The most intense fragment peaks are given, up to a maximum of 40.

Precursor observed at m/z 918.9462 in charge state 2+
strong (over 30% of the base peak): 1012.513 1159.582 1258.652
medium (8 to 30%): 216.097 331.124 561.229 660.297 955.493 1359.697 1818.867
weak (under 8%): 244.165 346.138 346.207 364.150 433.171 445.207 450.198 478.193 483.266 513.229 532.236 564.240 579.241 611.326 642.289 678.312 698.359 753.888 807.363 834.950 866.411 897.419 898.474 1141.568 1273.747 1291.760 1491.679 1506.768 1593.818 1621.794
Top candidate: SQDFTVFGGSLSGAHAQK - very strong
Molecular formula: C80H121N23O27
Cleavages seen: 12 of 17
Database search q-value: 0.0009
From protein: Propionyl-CoA carboxylase beta chain, mitochondrial (Pccb, Q99MN9)
Protein positions: 125-142
Termini: one end was not made by the enzyme
Stretches of unproven order: S1-Q2, S10-L11, G13-A14, A16-K18
Annotated peaks: 346.207 y(3)+, 483.266 y(4)+, 611.326 y(6)+, 698.359 y(7)+, 898.474 y(9)+, 955.493 y(10)+, 1012.513 y(11)+, 1159.582 y(12)+, 1258.652 y(13)+, 1359.697 y(14)+, 1506.768 y(15)+, 753.888 y(15)++, 1621.794 y(16)+, 216.097 b(2)+, 331.124 b(3)+, 478.193 b(4)+, 579.241 b(5)+, 678.312 b(6)+, 1491.679 b(15)+, 1141.568 y(12)-H2O+, 561.229 b(5)-H2O+, 660.297 b(6)-H2O+, 807.363 b(7)-H2O+, 450.198 a(4)+, 346.138 int(DFT-H2O), 364.150 int(DFT)

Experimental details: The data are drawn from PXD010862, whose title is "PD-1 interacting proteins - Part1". The sample is from Mus musculus. Sample details: material: CD4+ effector T cells; extract: Strep-Tactin affinity purification of PD-1 complexes. Proteolytic enzyme: trypsin. Measurements were performed with Orbitrap Fusion Lumos as the instrument. Fragment m/z values are singly charged equivalents where a charge could be assigned, and as recorded otherwise.